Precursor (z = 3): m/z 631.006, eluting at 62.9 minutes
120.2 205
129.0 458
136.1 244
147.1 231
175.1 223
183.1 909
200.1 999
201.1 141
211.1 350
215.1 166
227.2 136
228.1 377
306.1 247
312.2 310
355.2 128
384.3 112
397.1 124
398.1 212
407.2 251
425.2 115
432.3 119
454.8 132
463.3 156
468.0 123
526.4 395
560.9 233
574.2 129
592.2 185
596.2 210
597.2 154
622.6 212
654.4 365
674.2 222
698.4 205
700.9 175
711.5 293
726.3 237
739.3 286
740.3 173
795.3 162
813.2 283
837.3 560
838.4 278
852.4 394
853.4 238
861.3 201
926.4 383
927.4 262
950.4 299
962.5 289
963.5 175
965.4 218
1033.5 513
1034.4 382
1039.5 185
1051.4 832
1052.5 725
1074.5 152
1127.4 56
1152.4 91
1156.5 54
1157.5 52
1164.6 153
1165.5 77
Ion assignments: 147.1 (y1), 463.3 (y4), 592.2 (y5), 739.3 (y6), 852.4 (y7), 965.4 (y8), 432.3 (y11+++), 468.0 (b4), 726.3 (b6), 813.2 (b7), 407.2 (b7++), 926.4 (b8), 1039.5 (b9), 1152.4 (b10), 129.0 (y1-H2O), 795.3 (b7-H2O), 454.8 (b8-H2O++), 574.2 (y5-H2O or y10-H2O++), 120.2 (F immonium), 740.3 (y6 13C), 853.4 (y7 13C), 927.4 (b8 13C)
Likeliest peptide: DRPVEESLLLFEGMKK
Confidence: 0.99
Mods: none
Theoretical neutral mass: 1889.9921 Da
Order not shown by the fragments: D1-V4, G13-K15

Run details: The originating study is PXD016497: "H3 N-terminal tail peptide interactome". Species sampled: Xenopus laevis. Conditions of this sample: material: egg extract; extract: biotinylated H3.3 N-terminal tail peptide pull-down, streptavidin beads. The peptides come from proteins digested with trypsin. Acquisition details: instrument Orbitrap Fusion, fragmentation HCD. Low-resolution MS/MS; allow 0.5 m/z on fragment masses.